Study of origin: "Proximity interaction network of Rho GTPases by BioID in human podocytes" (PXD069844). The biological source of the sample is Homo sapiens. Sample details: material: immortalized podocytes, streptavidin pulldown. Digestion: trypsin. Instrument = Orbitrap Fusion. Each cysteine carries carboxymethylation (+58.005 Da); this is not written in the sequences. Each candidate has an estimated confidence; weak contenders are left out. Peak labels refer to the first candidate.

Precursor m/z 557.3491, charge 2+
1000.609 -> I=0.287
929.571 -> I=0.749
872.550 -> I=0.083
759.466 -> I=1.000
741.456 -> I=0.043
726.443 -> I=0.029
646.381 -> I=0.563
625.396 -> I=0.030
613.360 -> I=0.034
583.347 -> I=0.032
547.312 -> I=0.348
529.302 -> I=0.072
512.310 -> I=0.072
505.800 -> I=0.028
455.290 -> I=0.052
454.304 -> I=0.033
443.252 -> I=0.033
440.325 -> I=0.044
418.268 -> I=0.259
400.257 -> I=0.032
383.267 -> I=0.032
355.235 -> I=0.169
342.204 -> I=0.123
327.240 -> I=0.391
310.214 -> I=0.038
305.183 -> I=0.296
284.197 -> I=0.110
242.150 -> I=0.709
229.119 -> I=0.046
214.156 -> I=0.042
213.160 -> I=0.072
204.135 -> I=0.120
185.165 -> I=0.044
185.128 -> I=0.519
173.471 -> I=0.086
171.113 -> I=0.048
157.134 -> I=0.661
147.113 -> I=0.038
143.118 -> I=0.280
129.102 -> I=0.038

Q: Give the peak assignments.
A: 147.11 [y1] | 204.14 [y2] | 305.18 [y3] | 418.27 [y4] | 547.31 [y5] | 646.38 [y6] | 759.47 [y7] | 872.55 [y8] | 929.57 [y9] | 1000.61 [y10] | 185.13 [b2] | 242.15 [b3] | 355.24 [b4] | 129.10 [y1-H2O] | 400.26 [y4-H2O] | 529.30 [y5-H2O] | 741.46 [y7-H2O] | 157.13 [a2] | 214.16 [a3] | 327.24 [a4] | 143.12 [internal-GI-CO] | 171.11 [internal-GI] | 185.17 [internal-LV-CO] | 213.16 [internal-LV] | 229.12 [internal-VE] | 284.20 [internal-GIL] | 342.20 [internal-LVE] | 383.27 [internal-GILV] | 443.25 [internal-VELT] | 455.29 [internal-ILVE]

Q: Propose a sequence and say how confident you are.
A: LAGILVELTGK (near certain, 99%)

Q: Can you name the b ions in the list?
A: b2, b3 and b4.

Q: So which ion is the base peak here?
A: You are looking at y7 at m/z 759.466, which corresponds to the last 7 residues (LVELTGK), charge 1+.

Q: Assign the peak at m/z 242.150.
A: m/z 242.150, ion b3, the first 3 residues (LAG), charge 1+.

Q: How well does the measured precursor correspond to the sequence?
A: From the calculated m/z, 557.3475, an error of +2.8 ppm follows.